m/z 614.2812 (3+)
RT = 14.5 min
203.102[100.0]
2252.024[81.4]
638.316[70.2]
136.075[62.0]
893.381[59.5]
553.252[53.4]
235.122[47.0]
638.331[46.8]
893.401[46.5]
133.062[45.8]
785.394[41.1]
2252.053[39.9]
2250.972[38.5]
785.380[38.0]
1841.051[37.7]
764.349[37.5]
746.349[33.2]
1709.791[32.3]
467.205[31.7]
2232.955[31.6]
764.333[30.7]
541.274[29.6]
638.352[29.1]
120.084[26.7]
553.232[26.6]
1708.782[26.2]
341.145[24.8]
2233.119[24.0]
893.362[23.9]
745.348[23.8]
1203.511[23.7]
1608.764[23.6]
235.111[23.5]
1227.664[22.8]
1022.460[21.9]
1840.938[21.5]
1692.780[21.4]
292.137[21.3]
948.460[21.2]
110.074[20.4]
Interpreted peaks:
133.062: y1
541.274: y5
638.331: y6
785.394: y7
948.460: y8
553.252: b4
764.333: b6
893.381: b7
1203.511: b9
1708.782: b14
341.145: int(PNE)
110.074: immonium H
136.075: immonium Y
1709.791: b14 13C
ID: KNM[Oxidation]YPNEYFPHGITN 99%
Modifications: oxidation on M3
Formula: C83H117N21O25S
Bond coverage: 7 of 14
Source protein: Carboxypeptidase D (CPD, O75976)
Protein positions: 721-735
Protein's organism: Homo sapiens
Neutral mass: 1839.822 Da

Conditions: Organism: Homo sapiens. Proteolytic digestion was not part of the sample preparation. Acquisition was done on TripleTOF 5600.